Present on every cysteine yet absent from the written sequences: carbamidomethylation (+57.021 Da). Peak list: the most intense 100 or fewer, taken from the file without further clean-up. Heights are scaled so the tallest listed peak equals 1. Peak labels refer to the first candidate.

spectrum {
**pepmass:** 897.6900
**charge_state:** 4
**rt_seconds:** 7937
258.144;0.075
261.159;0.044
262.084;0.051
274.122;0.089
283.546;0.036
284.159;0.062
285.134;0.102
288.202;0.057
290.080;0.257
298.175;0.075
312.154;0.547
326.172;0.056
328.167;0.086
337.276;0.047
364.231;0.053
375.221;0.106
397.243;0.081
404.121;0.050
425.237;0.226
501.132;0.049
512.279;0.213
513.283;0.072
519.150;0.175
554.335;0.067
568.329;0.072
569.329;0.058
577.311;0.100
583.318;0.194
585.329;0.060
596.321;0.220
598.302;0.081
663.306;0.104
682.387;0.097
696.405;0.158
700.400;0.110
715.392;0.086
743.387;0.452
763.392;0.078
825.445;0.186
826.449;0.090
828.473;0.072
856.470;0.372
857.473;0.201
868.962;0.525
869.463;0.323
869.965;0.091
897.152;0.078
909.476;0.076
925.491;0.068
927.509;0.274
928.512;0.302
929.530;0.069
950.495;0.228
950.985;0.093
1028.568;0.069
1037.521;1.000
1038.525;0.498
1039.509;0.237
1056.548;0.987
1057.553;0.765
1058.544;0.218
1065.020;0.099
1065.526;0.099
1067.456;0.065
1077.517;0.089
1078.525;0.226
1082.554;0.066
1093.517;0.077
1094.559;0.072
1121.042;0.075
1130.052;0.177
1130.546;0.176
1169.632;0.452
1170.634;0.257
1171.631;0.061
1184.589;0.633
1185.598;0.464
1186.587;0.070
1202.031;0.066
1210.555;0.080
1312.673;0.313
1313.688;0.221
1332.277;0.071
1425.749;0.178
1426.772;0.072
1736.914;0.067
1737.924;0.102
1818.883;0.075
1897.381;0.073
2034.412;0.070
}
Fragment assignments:
m/z 375.221: y3 +VEK
m/z 512.279: y4 +H
m/z 583.318: y5 +A
m/z 696.405: y6 +L
m/z 825.445: y7 +E
m/z 1037.521: y9 +PD
m/z 1184.589: y10 +F
m/z 1312.673: y11 +K
m/z 1736.914: y15
m/z 868.962: y15^2
m/z 950.495: y16^2 +Y
m/z 1130.052: y19^2 +EN(+0.98)D
m/z 596.321: b5
m/z 743.387: b6 +F
m/z 856.470: b7 +L
m/z 927.509: b8 +A
m/z 1056.548: b9 +E
m/z 1169.632: b10 +L
m/z 258.144: y2-H2O
m/z 1121.042: y19-H2O^2
m/z 328.167: b3-H2O
m/z 568.329: a5
m/z 715.392: a6
m/z 828.473: a7
m/z 261.159: internal-FL
m/z 262.084: internal-CE-CO
m/z 274.122: internal-LC
m/z 285.134: internal-HF
m/z 290.080: internal-CE
m/z 312.154: internal-PDV
m/z 364.231: internal-LLH
m/z 425.237: internal-PDVL
m/z 663.306: internal-PDELAH
m/z 700.400: internal-PDVLKF
m/z 513.283: y4 isotope
m/z 826.449: y7 isotope
m/z 857.473: b7 isotope
m/z 869.463: y15^2 isotope
m/z 869.965: y15^2 2nd isotope
m/z 928.512: b8 isotope
m/z 1038.525: y9 isotope
m/z 1057.553: b9 isotope
m/z 1130.546: y19^2 isotope
m/z 1170.634: b10 isotope
m/z 1171.631: b10 2nd isotope
m/z 1185.598: y10 isotope
m/z 1737.924: y15 isotope
Shortlist: {"MTLLHFLAELCEN(+0.98)DYPDVLKFPDELAHVEK": "strong", "MTLLHFLAELCENDYPDVLKFPDELAHVEK with an M+1 precursor": "very weak"}
Either deamidation, or the instrument picked a heavier isotope.
Molecular formula: C163H247N37O50S2

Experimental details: Sample species: Homo sapiens. The sample: material: cultured cells; fraction: HILIC fraction 10. Peptides were produced with trypsin as the protease. The peptide ions were fragmented by HCD.